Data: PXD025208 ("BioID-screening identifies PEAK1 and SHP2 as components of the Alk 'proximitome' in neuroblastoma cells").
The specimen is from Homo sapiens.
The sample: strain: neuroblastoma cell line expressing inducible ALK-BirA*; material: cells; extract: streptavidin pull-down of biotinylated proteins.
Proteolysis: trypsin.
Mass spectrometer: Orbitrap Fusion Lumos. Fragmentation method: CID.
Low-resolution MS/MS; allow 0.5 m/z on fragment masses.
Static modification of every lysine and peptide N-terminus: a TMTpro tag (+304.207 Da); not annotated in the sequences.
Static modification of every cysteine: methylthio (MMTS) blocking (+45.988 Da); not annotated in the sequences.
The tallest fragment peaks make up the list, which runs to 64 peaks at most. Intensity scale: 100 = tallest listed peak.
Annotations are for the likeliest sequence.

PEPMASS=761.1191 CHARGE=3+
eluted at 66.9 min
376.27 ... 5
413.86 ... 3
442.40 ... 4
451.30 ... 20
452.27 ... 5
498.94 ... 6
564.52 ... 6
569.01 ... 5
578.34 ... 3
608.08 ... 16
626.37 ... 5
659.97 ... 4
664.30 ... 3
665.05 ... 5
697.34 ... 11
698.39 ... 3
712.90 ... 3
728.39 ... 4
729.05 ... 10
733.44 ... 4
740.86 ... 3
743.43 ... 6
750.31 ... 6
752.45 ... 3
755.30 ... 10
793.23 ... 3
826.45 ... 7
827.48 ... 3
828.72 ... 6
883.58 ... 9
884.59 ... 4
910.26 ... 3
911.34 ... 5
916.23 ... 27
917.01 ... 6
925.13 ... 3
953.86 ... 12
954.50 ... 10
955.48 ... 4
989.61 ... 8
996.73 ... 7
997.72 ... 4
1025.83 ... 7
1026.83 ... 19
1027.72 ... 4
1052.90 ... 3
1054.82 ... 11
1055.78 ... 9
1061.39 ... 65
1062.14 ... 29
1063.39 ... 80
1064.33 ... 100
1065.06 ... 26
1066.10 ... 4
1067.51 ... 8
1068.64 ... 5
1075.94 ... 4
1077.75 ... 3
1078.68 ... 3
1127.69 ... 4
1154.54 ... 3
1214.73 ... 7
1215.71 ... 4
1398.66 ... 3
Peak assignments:
y1 +K 451.30
y2 +K 883.58
y2(2+) 442.40
y3 +L 996.73
y3(2+) 498.94
y4 +M 1127.69
y5 +S 1214.73
y5(2+) 608.08
y7(2+) +QL 728.39
y9(2+) +AE 828.72
y10(2+) +Y 910.26
y11(2+) +S 953.86
b1 +A 376.27
b3 +SY 626.37
b4 +A 697.34
b5 +E 826.45
b6 +Q 954.50
b7 +L 1067.51
b8 +S 1154.54
b10 +ML 1398.66
b11(2+) +K 916.23
parent-H2O(3+) 755.30
y1 13C 452.27
b4 13C 698.39
b5 13C 827.48
y2 13C 884.59
b6 13C 955.48
y3 13C 997.72
b7 13C 1068.64
y5 13C 1215.71
What it could be:
- ASYAEQLSMLKK [0.99]
PTMs: only the fixed ones; Theoretical neutral mass: 2280.3333 Da; Matched intensity: 32%; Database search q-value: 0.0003; Source protein: Nuclear mitotic apparatus protein 1 (NUMA1, Q14980); Neutral mass: 2280.335 Da; Order taken from the database: none